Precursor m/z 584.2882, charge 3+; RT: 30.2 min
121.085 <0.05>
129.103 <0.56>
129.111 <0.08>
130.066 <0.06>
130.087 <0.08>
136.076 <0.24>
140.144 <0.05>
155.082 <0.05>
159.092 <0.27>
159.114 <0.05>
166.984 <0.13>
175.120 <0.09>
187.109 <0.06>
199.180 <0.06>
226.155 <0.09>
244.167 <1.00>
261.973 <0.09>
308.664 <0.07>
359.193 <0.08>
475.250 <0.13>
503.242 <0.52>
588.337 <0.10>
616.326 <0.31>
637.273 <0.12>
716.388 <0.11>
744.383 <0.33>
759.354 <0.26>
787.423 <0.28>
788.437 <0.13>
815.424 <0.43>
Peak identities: y2+ +PK at 244.167, y3+ +D at 359.193, y5+ +M[+15.9949]M at 637.273, b4+ at 503.242, b5+ +L at 616.326, b5++ at 308.664, b6+ +Q at 744.383, b7+ +A at 815.424, y1-H2O+ at 129.103, y1-NH3+ at 130.087, y2-H2O+ at 226.155, y6-CH4SO+ at 759.354, a1+ at 129.111, a4+ at 475.250, a6+ at 716.388, a7+ at 787.423, immonium W at 159.092
Sequences that fit:
1. RMNTLQAIWM[+15.9949]MDPK (prob. 55%)
2. RMNTLQAIWMM[+15.9949]DPK (prob. 45%)
The peaks do not settle the modification site.
Measured neutral mass: 1749.843 Da

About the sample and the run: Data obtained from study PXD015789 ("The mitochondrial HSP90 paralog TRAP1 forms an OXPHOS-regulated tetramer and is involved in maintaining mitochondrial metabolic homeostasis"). Organism(s): Homo sapiens. Conditions of this sample: strain: HEK293T; material: mitochondrial lysate pull-down; treatment: bait: TRAP1 wild type. For digestion, trypsin was used. These are HCD spectra acquired on Q Exactive.